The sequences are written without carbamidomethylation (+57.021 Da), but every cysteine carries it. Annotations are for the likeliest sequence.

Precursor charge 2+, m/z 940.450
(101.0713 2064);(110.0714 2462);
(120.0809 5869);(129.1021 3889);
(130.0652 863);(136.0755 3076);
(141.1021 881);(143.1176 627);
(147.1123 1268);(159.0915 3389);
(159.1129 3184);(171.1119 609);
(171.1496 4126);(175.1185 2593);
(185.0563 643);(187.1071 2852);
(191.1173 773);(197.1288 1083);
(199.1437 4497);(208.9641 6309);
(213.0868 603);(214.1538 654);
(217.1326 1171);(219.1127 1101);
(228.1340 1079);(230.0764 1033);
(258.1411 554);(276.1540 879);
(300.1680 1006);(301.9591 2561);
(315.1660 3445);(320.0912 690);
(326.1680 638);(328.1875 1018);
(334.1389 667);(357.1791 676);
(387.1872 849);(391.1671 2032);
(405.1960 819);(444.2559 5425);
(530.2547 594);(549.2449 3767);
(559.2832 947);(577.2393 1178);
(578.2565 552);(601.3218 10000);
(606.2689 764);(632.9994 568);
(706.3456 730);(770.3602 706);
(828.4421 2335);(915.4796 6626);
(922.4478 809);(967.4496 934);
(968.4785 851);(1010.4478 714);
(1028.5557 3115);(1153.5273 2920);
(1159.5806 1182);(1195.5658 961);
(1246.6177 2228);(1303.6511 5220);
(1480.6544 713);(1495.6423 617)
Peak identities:
147.1123,y1 +K
276.1540,y2 +E
405.1960,y3 +E
601.3218,y5 +PV
828.4421,y8 +GGL
915.4796,y9 +S
1028.5557,y10 +I
1246.6177,y12 +SM
1303.6511,y13 +G
219.1127,b2 +FA
334.1389,b3 +D
577.2393,b5 +GW
129.1021,y1-H2O
258.1411,y2-H2O
387.1872,y3-H2O
191.1173,a2
549.2449,a5
228.1340,internal-GGL
315.1660,internal-ISGG
326.1680,internal-PVE
120.0809,imm(F)
159.0915,imm(W)
Peptide candidates:
  FADGWGSMISGGLPVEEK - 0.99
Modifications: none; Formula: C84H126N20O27S; Cleavages seen: 11 of 17; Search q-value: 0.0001; Measured neutral mass: 1878.885 Da

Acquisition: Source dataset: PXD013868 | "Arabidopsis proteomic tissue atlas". The sample under study is from Arabidopsis thaliana. Sample details: strain: Columbia-0; genotype: wild type. Proteins were subjected to digestion with trypsin. The instrument was Q Exactive HF, and the fragmentation method was HCD.